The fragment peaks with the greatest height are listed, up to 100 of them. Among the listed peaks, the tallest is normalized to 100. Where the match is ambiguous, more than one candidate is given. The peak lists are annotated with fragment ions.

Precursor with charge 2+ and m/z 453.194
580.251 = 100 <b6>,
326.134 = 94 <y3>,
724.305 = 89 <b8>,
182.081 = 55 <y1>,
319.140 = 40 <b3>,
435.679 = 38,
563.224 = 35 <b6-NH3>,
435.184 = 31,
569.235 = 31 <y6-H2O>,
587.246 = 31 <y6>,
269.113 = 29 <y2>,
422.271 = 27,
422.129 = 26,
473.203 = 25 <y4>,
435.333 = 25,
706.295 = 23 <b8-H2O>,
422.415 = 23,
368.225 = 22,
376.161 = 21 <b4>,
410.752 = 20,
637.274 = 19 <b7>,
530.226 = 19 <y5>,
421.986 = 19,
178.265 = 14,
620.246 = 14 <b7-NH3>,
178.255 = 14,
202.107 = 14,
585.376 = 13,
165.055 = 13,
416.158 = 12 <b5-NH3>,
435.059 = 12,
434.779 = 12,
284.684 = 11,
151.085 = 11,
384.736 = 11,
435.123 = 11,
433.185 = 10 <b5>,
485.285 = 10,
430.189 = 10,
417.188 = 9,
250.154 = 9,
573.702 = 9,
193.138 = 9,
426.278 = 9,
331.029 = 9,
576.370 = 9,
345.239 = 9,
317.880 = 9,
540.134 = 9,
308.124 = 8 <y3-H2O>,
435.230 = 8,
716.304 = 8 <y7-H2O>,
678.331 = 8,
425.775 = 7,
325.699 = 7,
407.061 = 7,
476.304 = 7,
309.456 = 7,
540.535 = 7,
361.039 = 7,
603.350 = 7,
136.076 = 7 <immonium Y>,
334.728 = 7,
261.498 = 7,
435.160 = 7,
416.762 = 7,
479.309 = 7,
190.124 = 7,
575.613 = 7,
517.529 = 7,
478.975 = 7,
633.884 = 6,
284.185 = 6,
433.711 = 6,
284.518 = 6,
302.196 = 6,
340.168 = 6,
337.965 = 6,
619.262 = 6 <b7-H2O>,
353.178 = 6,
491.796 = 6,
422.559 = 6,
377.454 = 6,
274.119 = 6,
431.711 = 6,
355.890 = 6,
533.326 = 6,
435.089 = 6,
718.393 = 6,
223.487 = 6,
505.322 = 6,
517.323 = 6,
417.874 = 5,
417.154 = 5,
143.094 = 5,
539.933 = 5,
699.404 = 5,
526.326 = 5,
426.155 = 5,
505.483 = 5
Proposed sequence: NGFGGFGSY - 99%
Formula: C42H52N10O13; Explained intensity: 47%; Cleavages seen: 6 of 8; From protein: Heterogeneous nuclear ribonucleoprotein A0 (HNRNPA0, Q13151); Taxon: Homo sapiens; Order not fixed by the main ion series: N1-F3

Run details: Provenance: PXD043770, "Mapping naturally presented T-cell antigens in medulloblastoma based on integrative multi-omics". Taxon: Homo sapiens. Experimental condition: material: brain tumor tissue; clinical group: medulloblastoma; extract: HLA class I immunoprecipitation (W6/32). No protease digestion was performed before the peptides were measured. The instrument in this experiment was Orbitrap Fusion Lumos; ions were fragmented by CID.